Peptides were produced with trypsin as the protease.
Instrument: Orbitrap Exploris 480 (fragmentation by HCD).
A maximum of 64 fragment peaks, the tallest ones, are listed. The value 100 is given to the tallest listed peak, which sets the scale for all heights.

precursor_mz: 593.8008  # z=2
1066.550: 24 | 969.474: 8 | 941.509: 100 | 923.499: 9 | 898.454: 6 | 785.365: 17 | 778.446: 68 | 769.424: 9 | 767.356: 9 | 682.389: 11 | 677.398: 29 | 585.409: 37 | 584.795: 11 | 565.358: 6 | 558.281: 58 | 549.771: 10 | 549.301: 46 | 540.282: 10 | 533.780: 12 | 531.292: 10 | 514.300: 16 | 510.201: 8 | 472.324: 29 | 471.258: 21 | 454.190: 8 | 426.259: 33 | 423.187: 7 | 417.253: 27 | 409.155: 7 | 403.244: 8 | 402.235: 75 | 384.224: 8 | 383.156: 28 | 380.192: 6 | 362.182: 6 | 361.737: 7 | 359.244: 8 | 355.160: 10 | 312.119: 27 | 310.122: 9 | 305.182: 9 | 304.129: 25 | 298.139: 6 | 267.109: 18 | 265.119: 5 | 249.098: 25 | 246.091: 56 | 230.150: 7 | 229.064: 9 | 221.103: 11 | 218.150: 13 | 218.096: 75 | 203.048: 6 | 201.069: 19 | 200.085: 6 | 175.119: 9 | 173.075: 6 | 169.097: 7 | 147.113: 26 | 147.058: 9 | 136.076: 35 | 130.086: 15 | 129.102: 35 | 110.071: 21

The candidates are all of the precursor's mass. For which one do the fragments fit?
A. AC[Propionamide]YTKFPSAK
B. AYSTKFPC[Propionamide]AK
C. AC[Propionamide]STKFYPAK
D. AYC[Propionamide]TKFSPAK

A.

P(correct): 90%
Fragment ions:
y1-H2O	129.102
y1-NH3	130.086
imm. Y	136.076
y1	147.113
a2	218.096
y2	218.150
internal TK	230.150
b2	246.091
internal YT	265.119
y3	305.182
y4-H2O	384.224
y4	402.235
b3	409.155
y8++	471.258
b4	510.201
y5-H2O	531.292
internal YTKF	540.282
y5	549.301
y9-NH3++	549.771
y9++	558.281
prec-H2O++	584.795
y6	677.398
b6-H2O	767.356
y7	778.446
b6	785.365
y8-H2O	923.499
y8	941.509